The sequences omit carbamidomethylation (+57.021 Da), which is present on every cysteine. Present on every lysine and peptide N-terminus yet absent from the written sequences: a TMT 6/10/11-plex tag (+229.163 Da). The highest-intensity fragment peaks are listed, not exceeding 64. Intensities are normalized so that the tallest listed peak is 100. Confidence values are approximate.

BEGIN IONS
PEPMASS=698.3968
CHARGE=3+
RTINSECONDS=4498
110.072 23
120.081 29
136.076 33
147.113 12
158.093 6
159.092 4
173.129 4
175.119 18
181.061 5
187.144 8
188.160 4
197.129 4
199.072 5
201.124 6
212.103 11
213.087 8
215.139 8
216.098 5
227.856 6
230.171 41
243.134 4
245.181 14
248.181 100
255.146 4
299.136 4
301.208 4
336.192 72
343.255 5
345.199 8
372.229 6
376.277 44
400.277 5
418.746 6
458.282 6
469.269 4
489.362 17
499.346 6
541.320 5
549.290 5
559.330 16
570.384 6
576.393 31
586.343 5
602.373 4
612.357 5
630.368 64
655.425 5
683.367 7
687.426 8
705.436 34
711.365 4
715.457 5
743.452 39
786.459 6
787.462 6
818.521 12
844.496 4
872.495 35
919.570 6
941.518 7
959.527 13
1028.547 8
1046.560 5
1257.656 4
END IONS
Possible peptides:
1. DLTAIESSQTLESLK, 99%
Molecular formula: C85[13C]8H159N19[15N]2O32 | Calculated monoisotopic mass: 2092.1669 Da | Precursor error: +0.8 ppm | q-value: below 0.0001 | Observed mass: 2092.169 Da
Explained peaks: int. SL-CO 173.13, int. LT-CO 187.14, int. LT-H2O 197.13, int. SL 201.12, int. LT 215.14, int. SQ 216.10, intact tag 230.17, int. IE 243.13, y2²⁺ 245.18, b1 345.20, y1 376.28, b2 458.28, y2 489.36, b3-H2O 541.32, b3 559.33, y3 576.39, a4 602.37, b4-H2O 612.36, b4 630.37, y4-H2O 687.43, y4 705.44, a5 715.46, b5 743.45, y5 818.52, a6 844.50, b6 872.50, y6 919.57, b7-H2O 941.52, b7 959.53, b8-H2O 1028.55, b8 1046.56, b10-H2O 1257.66

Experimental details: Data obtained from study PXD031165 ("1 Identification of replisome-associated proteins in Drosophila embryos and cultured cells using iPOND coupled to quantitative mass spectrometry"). Biological source: Drosophila melanogaster. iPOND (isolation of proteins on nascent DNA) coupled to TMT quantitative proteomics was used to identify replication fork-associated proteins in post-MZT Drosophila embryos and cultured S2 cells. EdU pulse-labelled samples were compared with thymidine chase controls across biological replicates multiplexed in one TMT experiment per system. The sample: extract: iPOND streptavidin pull-down of EdU-labelled nascent chromatin; multiplexed conditions: EdU pulse and thymidine chase replicates. Digestion was done with trypsin. Fragmentation: HCD.